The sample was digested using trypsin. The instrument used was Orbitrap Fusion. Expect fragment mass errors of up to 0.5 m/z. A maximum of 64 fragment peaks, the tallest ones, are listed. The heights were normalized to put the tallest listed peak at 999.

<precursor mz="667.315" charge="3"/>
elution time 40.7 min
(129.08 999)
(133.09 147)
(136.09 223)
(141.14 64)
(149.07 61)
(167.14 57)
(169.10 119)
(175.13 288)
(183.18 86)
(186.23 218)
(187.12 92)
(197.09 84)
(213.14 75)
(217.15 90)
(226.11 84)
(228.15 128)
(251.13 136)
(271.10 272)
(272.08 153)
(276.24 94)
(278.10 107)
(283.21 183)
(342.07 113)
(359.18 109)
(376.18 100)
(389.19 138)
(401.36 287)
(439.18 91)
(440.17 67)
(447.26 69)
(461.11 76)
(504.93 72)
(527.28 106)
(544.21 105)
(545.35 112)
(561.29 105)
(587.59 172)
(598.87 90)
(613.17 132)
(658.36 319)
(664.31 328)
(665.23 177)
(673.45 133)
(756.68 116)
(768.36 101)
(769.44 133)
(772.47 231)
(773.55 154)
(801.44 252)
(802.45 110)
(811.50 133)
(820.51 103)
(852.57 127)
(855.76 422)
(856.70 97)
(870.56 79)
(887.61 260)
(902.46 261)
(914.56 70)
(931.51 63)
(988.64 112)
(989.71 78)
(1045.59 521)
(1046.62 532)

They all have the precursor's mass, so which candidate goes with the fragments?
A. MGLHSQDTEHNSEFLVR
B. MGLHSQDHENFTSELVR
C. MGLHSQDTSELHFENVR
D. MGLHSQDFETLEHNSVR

Option C: MGLHSQDTSELHFENVR. Matched b and y ion counts: 6 for A, 4 for B, 10 for C and 6 for D.

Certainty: firm
Labelled peaks: 175.13 = y1, 664.31 = y5, 801.44 = y6, 401.36 = y6(2+), 914.56 = y7, 439.18 = b4, 769.44 = b7, 870.56 = b8, 544.21 = b10(2+), 665.23 = y5 13C, 802.45 = y6 13C